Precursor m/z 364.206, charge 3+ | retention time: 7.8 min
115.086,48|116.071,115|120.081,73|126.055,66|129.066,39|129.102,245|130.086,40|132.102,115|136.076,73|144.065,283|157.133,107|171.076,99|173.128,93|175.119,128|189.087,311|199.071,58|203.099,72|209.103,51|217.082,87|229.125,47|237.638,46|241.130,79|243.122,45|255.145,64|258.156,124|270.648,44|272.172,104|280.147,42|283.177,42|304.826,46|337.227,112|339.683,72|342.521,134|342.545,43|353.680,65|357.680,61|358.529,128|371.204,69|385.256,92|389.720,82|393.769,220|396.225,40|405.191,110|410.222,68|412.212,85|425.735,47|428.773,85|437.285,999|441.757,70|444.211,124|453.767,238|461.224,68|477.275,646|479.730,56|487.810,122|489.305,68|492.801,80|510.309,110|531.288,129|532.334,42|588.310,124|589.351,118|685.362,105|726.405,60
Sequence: HARHGFLPR (prob. 99%)
Modifications: none
Formula: C49H75N19O10
Theoretical neutral mass: 1089.5944 Da
Matched intensity: 24%
Bond coverage: 8 of 8
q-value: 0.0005
Protein match: Myelin basic protein (MBP, P02686)
Residues: 157-165
Neutral mass: 1089.596 Da
Explained peaks: 175.119 (y1); 272.172 (y2); 385.256 (y3); 589.351 (y5); 726.405 (y6); 441.757 (y7 2+); 477.275 (y8 2+); 209.103 (b2); 280.147 (b5 2+); 353.680 (b6 2+); 410.222 (b7 2+); 255.145 (y2-NH3); 243.122 (b4-NH3 2+); 358.529 (p-NH3 3+); 120.081 (immonium F)

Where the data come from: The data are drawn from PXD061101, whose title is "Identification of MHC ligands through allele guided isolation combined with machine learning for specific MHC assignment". The sample material stems from Homo sapiens. W6/32 immunoprecipitation of MHC class I from CHAPS lysates, TFA elution, split onto C18 Sep-Pak with 5/20/35/50% ACN or sequential elution, C18 desalting; nanoLC (EASY-nLC 1200, C18-AQ, 44 min) on Orbitrap Exploris 480 / Q Exactive, DDA. Conditions of this sample: strain: LP-1; material: cell line MHC class I immunopeptides; extract: 35% acetonitrile C18 elution. No protease step here; the peptides were measured undigested. For these spectra the fragmentation method was HCD.